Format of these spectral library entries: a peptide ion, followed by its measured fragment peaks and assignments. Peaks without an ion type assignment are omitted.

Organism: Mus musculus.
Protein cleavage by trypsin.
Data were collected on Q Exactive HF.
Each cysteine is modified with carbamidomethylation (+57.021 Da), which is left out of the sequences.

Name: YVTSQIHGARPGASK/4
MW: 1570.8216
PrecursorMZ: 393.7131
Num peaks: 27
110.072 188 Imm-H
129.066 40 int. GA
129.102 162 y1-H2O+
130.087 80 y1-NH3+
136.076 999 Imm-Y
147.113 123 y1+
161.092 101 int. TS-CO
173.128 43 int. VT-CO
183.113 45 int. VT-H2O
189.087 40 int. TS
201.123 73 int. VT
216.098 117 int. SQ
234.145 34 y2+
235.144 403 a2+
251.150 42 int. IH
263.139 41 b2+
372.210 53 y8++
403.553 37 y12+++
440.741 318 y9++
497.283 120 y10++
552.308 41 y11-H2O++
552.801 71 y11-NH3++
561.317 42 y11++
604.828 118 y12++
655.353 40 y13++
743.415 257 y8+
880.474 130 y9+
Est. probability: 99%